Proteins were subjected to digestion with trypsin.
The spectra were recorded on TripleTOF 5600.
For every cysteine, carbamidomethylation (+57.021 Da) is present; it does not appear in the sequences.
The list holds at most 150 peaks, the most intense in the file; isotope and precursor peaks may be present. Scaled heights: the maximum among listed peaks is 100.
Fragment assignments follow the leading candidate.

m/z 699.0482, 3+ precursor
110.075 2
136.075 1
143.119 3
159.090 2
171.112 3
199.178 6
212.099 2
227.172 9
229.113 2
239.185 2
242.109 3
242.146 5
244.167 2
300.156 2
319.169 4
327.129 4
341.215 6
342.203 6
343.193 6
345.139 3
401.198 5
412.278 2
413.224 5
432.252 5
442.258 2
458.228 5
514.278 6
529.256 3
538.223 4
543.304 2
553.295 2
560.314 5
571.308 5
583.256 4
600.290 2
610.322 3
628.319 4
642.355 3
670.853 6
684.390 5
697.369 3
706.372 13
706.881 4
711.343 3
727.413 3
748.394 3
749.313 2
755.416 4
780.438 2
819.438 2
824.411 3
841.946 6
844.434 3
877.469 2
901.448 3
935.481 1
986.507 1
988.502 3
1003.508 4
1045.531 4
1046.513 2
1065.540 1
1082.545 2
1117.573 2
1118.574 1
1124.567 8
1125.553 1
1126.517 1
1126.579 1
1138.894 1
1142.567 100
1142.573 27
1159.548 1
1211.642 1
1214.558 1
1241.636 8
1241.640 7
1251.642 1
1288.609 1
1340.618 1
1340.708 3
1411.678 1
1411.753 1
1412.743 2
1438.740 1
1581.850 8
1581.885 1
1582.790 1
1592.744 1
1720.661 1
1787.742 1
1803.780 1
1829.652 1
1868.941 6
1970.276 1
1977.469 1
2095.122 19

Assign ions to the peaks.
171.112 → GI internal
199.178 → a2
227.172 → b2
242.146 → QI internal
300.156 → LDA internal
319.169 → y3
341.215 → GIAV internal
342.203 → b3
343.193 → ATGI internal
345.139 → DATG internal
401.198 → LDAT internal
432.252 → y4
514.278 → b5
553.295 → b6-18
560.314 → y5
571.308 → b6
583.256 → PGSGFH internal
670.853 → y13^2+
684.390 → b7
697.369 → y6
706.372 → y14^2+
755.416 → b8
841.946 → y17^2+
844.434 → y7
877.469 → y18^2+
901.448 → y8
988.502 → y9
1045.531 → y10
1124.567 → y11-18
1125.553 → y11-17
1142.567 → y11
1241.640 → y12
1340.708 → y13
1411.753 → y14
1581.850 → y16
1868.941 → y19
2095.122 → parent

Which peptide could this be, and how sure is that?
LLDATGIAVVPGSGFHQISGR, 99%

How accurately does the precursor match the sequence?
Calc. m/z 699.0480, error +0.3 ppm.

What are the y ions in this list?
y3, y4, y5, y6, y7, y8, y9, y10, y11, y12, y13, y14, y16, y17, y18 and y19.

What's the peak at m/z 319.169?
m/z 319.169 is due to y3, that is, the last 3 residues (SGR), charge 1+.

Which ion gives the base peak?
The ion y11 accounts for m/z 1142.567: the last 11 residues (PGSGFHQISGR), charge 1+.